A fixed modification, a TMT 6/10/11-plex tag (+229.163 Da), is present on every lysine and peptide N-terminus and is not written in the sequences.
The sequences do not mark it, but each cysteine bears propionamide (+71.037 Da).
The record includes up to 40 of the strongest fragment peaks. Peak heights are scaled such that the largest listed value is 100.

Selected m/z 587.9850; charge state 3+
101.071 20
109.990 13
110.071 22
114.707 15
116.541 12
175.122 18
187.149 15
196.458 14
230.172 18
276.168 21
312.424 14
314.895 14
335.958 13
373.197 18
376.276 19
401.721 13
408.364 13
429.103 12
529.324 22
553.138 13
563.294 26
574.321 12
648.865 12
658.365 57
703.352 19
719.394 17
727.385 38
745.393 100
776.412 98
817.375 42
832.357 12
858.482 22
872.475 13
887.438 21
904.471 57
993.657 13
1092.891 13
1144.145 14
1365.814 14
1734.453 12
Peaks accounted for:
ion	m/z
immonium Q	101.071
y1	175.122
cleaved tag	230.172
y2	276.168
b3	529.324
y4	563.294
b4	658.365
y6	719.394
b5-H2O	727.385
b5	745.393
y7	776.412
b6	858.482
y8-NH3	887.438
y8	904.471
Suggested sequence: EGLESLQGGVCLTR
Chance of being right: 99%
Next best: none
Modified residues: only the fixed ones
Elemental formula: C71[13C]4H129N20[15N]O25S
Intensity explained: 58%
Protein: Ephrin-B3 (Efnb3, O35393)
Residues: 146-159
Neutral mass: 1760.933 Da
Order taken from the database: E1-L3, G9-V10, C11-L12

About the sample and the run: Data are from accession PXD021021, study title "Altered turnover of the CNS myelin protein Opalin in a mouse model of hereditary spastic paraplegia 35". Source species: Mus musculus. Sample conditions: material: brain myelin; mixed conditions: wild type and FA2H knockout at 6, 13 and 17 months. The protein sample was treated with trypsin for digestion. Acquisition instrument: LTQ Orbitrap Velos. Processing: isotope clusters collapsed and converted to charge 1; other peaks left as measured.